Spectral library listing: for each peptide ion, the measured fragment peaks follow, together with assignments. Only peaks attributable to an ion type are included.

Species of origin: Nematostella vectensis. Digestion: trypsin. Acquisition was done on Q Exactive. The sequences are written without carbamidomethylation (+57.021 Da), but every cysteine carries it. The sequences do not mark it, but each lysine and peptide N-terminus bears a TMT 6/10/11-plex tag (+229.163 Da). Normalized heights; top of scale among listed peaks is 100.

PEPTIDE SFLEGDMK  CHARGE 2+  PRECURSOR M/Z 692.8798
230.169 / 100 <cleaved tag>, 507.314 / 85 <y2>, 878.442 / 69 <b6>, 317.201 / 39 <b1>,
464.269 / 37 <b2>, 679.362 / 33 <y4>, 706.394 / 29 <b4>, 376.274 / 27 <y1>,
577.353 / 25 <b3>, 808.404 / 24 <y5>, 921.487 / 17 <y6>, 683.873 / 16 <precursor-H2O++>,
1068.558 / 15 <y7>, 436.274 / 15 <a2>, 289.206 / 14 <a1>, 549.358 / 11 <a3>,
763.416 / 8 <b5>, 1009.482 / 7 <b7>, 678.400 / 7 <a4>, 622.340 / 7 <y3>,
790.394 / 4 <y5-H2O>, 446.259 / 4 <b2-H2O>, 120.081 / 4 <imm F>, 860.433 / 2 <b6-H2O>,
605.313 / 1 <y3-NH3>
Assignment confidence: 0.99

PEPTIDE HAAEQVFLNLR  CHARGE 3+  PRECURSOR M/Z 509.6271
438.265 / 100 <b2>, 638.343 / 86 <b4>, 662.396 / 81 <y5>, 367.228 / 64 <b1>,
766.402 / 63 <b5>, 120.081 / 56 <imm F>, 515.328 / 42 <y4>, 175.118 / 37 <y1>,
101.071 / 32 <imm Q>, 761.464 / 29 <y6>, 230.169 / 25 <cleaved tag>, 402.245 / 25 <y3>,
481.307 / 20 <a3>, 610.349 / 19 <a4>, 102.055 / 18 <imm E>, 410.270 / 16 <a2>,
200.139 / 15 <QV-CO internal>, 228.133 / 15 <QV internal>, 339.233 / 15 <a1>, 110.071 / 14 <imm H>,
233.164 / 14 <FL-CO internal>, 738.407 / 11 <a5>, 872.496 / 11 <y7-NH3>, 271.175 / 10 <y2-NH3>,
240.097 / 10 <EQ-H2O internal>, 158.092 / 8 <y1-NH3>, 889.523 / 8 <y7>, 288.202 / 8 <y2>,
201.086 / 7 <AE internal>, 258.108 / 7 <EQ internal>, 261.159 / 7 <FL internal>, 865.469 / 6 <b6>,
219.148 / 5 <VF-CO internal>, 645.367 / 5 <y5-NH3>, 247.143 / 5 <VF internal>, 498.302 / 4 <y4-NH3>,
112.087 / 4 <imm R-NH3>, 374.699 / 3 <b5-H2O++>
Assignment confidence: 0.99

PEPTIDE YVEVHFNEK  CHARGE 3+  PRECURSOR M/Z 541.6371
110.071 / 100 <imm H>, 621.342 / 44 <b3>, 720.410 / 34 <b4>, 619.359 / 22 <y3>,
766.426 / 19 <y4>, 230.169 / 19 <cleaved tag>, 120.081 / 19 <imm F>, 857.468 / 11 <b5>,
376.274 / 10 <y1>, 505.316 / 9 <y2>, 492.300 / 8 <b2>, 393.232 / 7 <b1>,
903.485 / 6 <y5>, 692.415 / 6 <a4>, 593.348 / 4 <a3>, 237.134 / 4 <VH internal>,
829.473 / 4 <a5>, 602.332 / 3 <y3-NH3>, 257.139 / 3 <HF-CO internal>, 285.133 / 3 <HF internal>,
102.055 / 2 <imm E>, 487.306 / 2 <y2-H2O>, 209.139 / 2 <VH-CO internal>, 464.305 / 2 <a2>,
136.075 / 2 <imm Y>, 365.237 / 2 <a1>, 1118.579 / 2 <b7>, 749.402 / 2 <y4-NH3>,
262.117 / 1 <FN internal>, 1002.550 / 1 <y6>
Assignment confidence: 0.99

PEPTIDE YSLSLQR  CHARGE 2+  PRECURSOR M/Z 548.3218
175.118 / 100 <y1>, 680.379 / 77 <b4>, 230.169 / 75 <cleaved tag>, 593.348 / 27 <b3>,
480.264 / 26 <b2>, 662.369 / 24 <b4-H2O>, 703.404 / 23 <y6>, 793.463 / 23 <b5>,
101.071 / 19 <imm Q>, 286.150 / 19 <y2-NH3>, 393.232 / 18 <b1>, 158.092 / 16 <y1-NH3>,
112.087 / 14 <imm R-NH3>, 365.238 / 13 <a1>, 775.452 / 12 <b5-H2O>, 765.468 / 10 <a5>,
136.075 / 7 <imm Y>, 565.353 / 7 <a3>, 616.376 / 7 <y5>, 173.128 / 7 <SL-CO internal>,
503.292 / 7 <y4>, 652.385 / 6 <a4>, 303.176 / 6 <y2>, 201.123 / 6 <SL internal>,
242.149 / 6 <LQ internal>, 399.233 / 5 <y3-NH3>, 288.155 / 4 <SLS internal>, 486.266 / 4 <y4-NH3>,
157.108 / 3 <y1-H2O>, 416.261 / 3 <y3>
Assignment confidence: 0.99

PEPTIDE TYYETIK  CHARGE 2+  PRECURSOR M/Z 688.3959
230.169 / 100 <cleaved tag>, 376.274 / 53 <y1>, 331.216 / 31 <b1>, 786.383 / 28 <b4>,
494.279 / 24 <b2>, 590.405 / 23 <y3>, 887.430 / 23 <b5>, 1045.573 / 18 <y6>,
882.509 / 18 <y5>, 489.358 / 16 <y2>, 303.221 / 15 <a1>, 657.340 / 15 <b3>,
719.448 / 14 <y4>, 1000.513 / 11 <b6>, 466.285 / 8 <a2>, 136.075 / 8 <imm Y>,
629.346 / 8 <a3>, 758.389 / 6 <a4>, 982.501 / 6 <b6-H2O>, 869.420 / 6 <b5-H2O>,
859.437 / 4 <a5>, 701.438 / 3 <y4-H2O>, 972.517 / 3 <a6>, 476.268 / 3 <b2-H2O>,
327.133 / 2 <YY internal>
Assignment confidence: 0.99

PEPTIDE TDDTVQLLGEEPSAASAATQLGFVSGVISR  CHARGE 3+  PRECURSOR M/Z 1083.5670
889.443 / 100 <b6>, 1002.527 / 92 <b7>, 921.511 / 69 <y9>, 1115.611 / 60 <b8>,
761.385 / 53 <b5>, 1430.716 / 43 <b11>, 1034.595 / 37 <y10>, 618.355 / 35 <y6>,
1301.674 / 28 <b10>, 1263.700 / 27 <y12>, 662.317 / 24 <b4>, 1334.738 / 24 <y13>,
375.234 / 22 <y3>, 1172.632 / 22 <b9>, 561.269 / 22 <b3>, 262.150 / 22 <y2>,
531.323 / 21 <y5>, 717.423 / 20 <y7>, 238.118 / 19 <PSA-H2O internal>, 175.118 / 18 <y1>,
327.165 / 17 <PSAA internal>, 256.128 / 17 <PSA internal>, 1162.654 / 17 <y11>, 1492.806 / 16 <y15>,
864.491 / 15 <y8>, 1818.964 / 14 <y19>, 1405.776 / 12 <y14>, 743.375 / 12 <b5-H2O>,
167.081 / 12 <PS-H2O internal>, 230.113 / 10 <TQ internal>, 187.071 / 10 <GE internal>, 101.070 / 10 <imm Q>,
316.113 / 9 <GEE internal>, 185.092 / 9 <PS internal>, 1563.844 / 9 <y16>, 230.169 / 7 <cleaved tag>,
159.074 / 7 <SA internal>, 259.092 / 6 <EE internal>, 733.390 / 6 <a5>, 299.170 / 6 <QLG internal>,
414.197 / 6 <PSAAS internal>, 974.531 / 6 <a7>, 228.133 / 6 <VQ internal>, 861.446 / 6 <a6>,
212.102 / 5 <TQ-H2O internal>, 242.149 / 5 <QL internal>, 429.195 / 5 <LGEE internal>, 244.128 / 5 <AAT internal>,
120.080 / 4 <imm F>, 102.055 / 4 <imm E>, 157.096 / 4 <GV internal>, 644.305 / 4 <b4-H2O>,
1145.632 / 4 <y11-NH3>, 485.234 / 4 <PSAASA internal>, 474.301 / 4 <y4>, 171.112 / 4 <LG internal>
Assignment confidence: 0.99